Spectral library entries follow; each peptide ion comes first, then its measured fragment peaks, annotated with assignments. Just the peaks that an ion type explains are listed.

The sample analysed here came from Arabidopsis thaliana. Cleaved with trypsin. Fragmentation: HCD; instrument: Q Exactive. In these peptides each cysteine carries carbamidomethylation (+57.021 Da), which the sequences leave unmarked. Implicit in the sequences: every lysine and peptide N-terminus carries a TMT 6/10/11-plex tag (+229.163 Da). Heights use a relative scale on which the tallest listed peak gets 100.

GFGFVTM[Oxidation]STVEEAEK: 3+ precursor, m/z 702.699
120.081	46	imm(F)
173.127	6	int. VT-CO
183.112	6	int. VT-H2O
201.121	9	int. VT
229.117	7	int. VE
230.170	32	intact tag
244.156	6	y2-H2O++
249.088	10	int. TM[Oxidation]
259.091	6	int. EE
376.275	91	y1
487.301	9	y2-H2O
491.274	11	b3
505.317	56	y2
576.355	64	y3
610.352	17	a4
638.348	75	b4
687.386	13	y4-H2O
705.396	44	y4
709.419	15	a5
737.418	100	b5
816.428	15	y5-H2O
820.453	37	b6-H2O
834.442	88	y5
838.459	44	b6
933.503	34	y6
985.492	19	b7
1155.556	14	b9-H2O
1173.567	10	b9
Certainty: confident

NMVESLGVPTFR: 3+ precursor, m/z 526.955
104.052	2	imm(M)
120.080	3	imm(F)
158.092	2	y1-NH3
171.113	4	int. LG
173.129	6	int. SL-CO
175.119	13	y1
181.096	3	int. PT-H2O
199.107	4	int. PT
201.123	4	int. SL
230.169	6	intact tag
258.144	4	int. SLG
260.647	17	y4++
305.161	6	y2-NH3
322.186	5	y2
344.213	22	b1
406.207	4	y3-NH3
423.235	9	y3
447.257	8	a2
475.253	47	b2
502.277	6	y4-H2O
503.261	19	y4-NH3
520.287	100	y4
546.323	5	a3
574.322	37	b3
619.355	10	y5
675.366	6	a4
676.377	79	y6
703.364	47	b4
772.386	39	b5-H2O
790.393	55	b5
876.493	15	y8
885.477	4	b6-H2O
903.484	7	b6
942.496	4	b7-H2O
960.501	44	b7
1005.532	6	y9
Certainty: confident

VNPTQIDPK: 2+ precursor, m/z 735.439
230.169	52	intact tag
301.242	9	a1
329.236	17	b1
376.275	25	y1
443.284	23	b2
473.328	100	y2
769.445	6	b5
997.555	46	b7
1027.584	5	y7
1141.622	3	y8
Certainty: probable

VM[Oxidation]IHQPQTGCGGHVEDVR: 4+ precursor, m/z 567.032
110.071	15	imm(H)
175.119	14	y1
198.123	5	int. QP-CO
226.118	14	int. QP
230.170	4	intact tag
257.160	4	y2-NH3
266.124	4	int. HQ
274.187	100	y2
301.243	8	a1
329.238	4	b1
363.712	16	b4++
389.213	4	y3
412.275	7	b2-CH4SO
427.741	19	b5++
471.218	4	y13+++
476.273	15	b2
518.256	16	y4
525.359	19	b3-CH4SO
543.242	4	y10++
561.366	9	a3
589.359	21	b3
593.766	9	y11++
617.325	24	y5
648.791	4	y12-H2O++
649.285	10	y12-NH3++
662.420	16	b4-CH4SO
664.647	4	b16+++
697.315	5	y13-H2O++
706.322	25	y13++
726.417	22	b4
747.850	4	b12-NH3++
754.385	7	y6
756.374	6	b12++
761.346	4	y14-H2O++
761.843	6	y14-NH3++
790.477	8	b5-CH4SO
811.406	5	y7
854.479	9	b5
868.425	11	y8
1028.455	5	y9
1085.477	10	y10
1186.526	16	y11
Certainty: confident

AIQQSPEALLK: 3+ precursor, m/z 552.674
199.107	12	int. PE-CO
227.102	27	int. PE
230.170	29	intact tag
298.139	19	int. PEA
301.207	9	b1
376.275	90	y1
414.291	30	b2
450.290	5	y6++
489.360	100	y2
542.350	40	b3
602.443	26	y3
642.412	6	a4
670.408	39	b4
673.481	28	y4
729.449	8	a5
739.427	11	b5-H2O
757.440	51	b5
784.515	5	y5-H2O
899.578	29	y6
1054.568	7	b8
Certainty: confident